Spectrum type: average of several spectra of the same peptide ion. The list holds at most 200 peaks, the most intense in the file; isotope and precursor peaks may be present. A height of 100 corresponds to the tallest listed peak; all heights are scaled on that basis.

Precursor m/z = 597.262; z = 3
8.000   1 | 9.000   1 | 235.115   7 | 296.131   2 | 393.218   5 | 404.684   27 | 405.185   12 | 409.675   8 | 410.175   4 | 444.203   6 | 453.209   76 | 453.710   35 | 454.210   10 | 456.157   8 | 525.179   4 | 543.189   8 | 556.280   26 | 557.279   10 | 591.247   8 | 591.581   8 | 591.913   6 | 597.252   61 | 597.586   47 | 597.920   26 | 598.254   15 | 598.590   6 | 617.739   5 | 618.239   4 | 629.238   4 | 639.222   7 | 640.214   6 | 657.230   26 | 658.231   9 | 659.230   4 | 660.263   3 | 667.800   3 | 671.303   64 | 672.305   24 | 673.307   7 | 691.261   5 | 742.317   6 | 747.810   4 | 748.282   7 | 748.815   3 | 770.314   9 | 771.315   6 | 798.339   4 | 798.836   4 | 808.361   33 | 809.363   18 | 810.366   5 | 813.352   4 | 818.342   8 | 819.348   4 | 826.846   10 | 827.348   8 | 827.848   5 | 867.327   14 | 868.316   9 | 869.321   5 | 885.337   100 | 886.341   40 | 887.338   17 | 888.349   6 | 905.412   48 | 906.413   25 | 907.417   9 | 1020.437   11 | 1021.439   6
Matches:
  HGTC(cam)SNLDPHDYFAR (prob. 0.99)
Mods: carbamidomethylation on C4; Calculated monoisotopic mass: 1788.7638 Da
What each peak is: 235.115 -> internal PH, 296.131 -> b3, 393.218 -> y3, 404.684 -> y6++, 405.185 -> y6++ 13C, 444.203 -> y7-H2O++, 453.209 -> y7++, 453.710 -> y7++ 13C, 454.210 -> y7++ 13C2, 456.157 -> b4, 525.179 -> b5-H2O, 543.189 -> b5, 556.280 -> y4, 557.279 -> y4 13C, 591.247 -> prec-H2O+++, 591.581 -> prec-H2O+++ 13C, 591.913 -> prec-H2O+++ 13C2, 597.252 -> prec+++, 597.586 -> prec+++ 13C, 597.920 -> prec+++ 13C2, 598.254 -> prec+++ 13C3, 617.739 -> b11++, 618.239 -> b11++ 13C, 629.238 -> a6, 639.222 -> b6-H2O, 657.230 -> b6, 658.231 -> b6 13C, 659.230 -> b6 13C2, 660.263 -> internal PHDYF, 667.800 -> y11++, 671.303 -> y5, 672.305 -> y5 13C, 673.307 -> y5 13C2, 742.317 -> a7, 747.810 -> y12++, 770.314 -> b7, 771.315 -> b7 13C, 798.339 -> y13++, 798.836 -> y13++ 13C, 808.361 -> y6, 809.363 -> y6 13C, 810.366 -> y6 13C2, 826.846 -> y14++, 827.348 -> y14++ 13C, 827.848 -> y14++ 13C2, 867.327 -> b8-H2O, 868.316 -> b8-NH3, 869.321 -> b8-NH3 13C, 885.337 -> b8, 886.341 -> b8 13C, 887.338 -> b8 13C2, 888.349 -> b8 13C3, 905.412 -> y7, 906.413 -> y7 13C, 907.417 -> y7 13C2, 1020.437 -> y8, 1021.439 -> y8 13C

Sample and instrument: The sample analysed here came from Zea mays. Tandem mass spectra were obtained by CID.